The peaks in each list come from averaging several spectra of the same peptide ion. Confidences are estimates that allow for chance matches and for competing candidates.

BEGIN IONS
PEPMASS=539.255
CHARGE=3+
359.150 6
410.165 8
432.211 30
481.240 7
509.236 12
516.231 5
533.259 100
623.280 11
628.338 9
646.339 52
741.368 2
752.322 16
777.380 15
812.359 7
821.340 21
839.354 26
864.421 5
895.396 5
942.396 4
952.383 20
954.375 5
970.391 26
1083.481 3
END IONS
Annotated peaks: y4 at 432.21, y5 +T at 533.26, y6 +I at 646.34, y7 +M at 777.38, y8 +S at 864.42, b4 at 410.17, b5 +V at 509.24, b6 +N at 623.28, b7 +E at 752.32, b8 +S at 839.35, b9 +M at 970.39, b10 +I at 1083.48, y5-NH3 at 516.23, y6-H2O at 628.34, b8-H2O at 821.34, b9-H2O at 952.38, a5 at 481.24, a9 at 942.40, internal-TGEA at 359.15
Best hit: GQSHVNESMITGEAR (prob. 0.99)
Modified residues: none; Chemical formula: C64H106N22O25S; Theoretical neutral mass: 1614.7420 Da; Explained intensity: 95%

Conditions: Organism(s): Zea mays. The data were collected using CID fragmentation.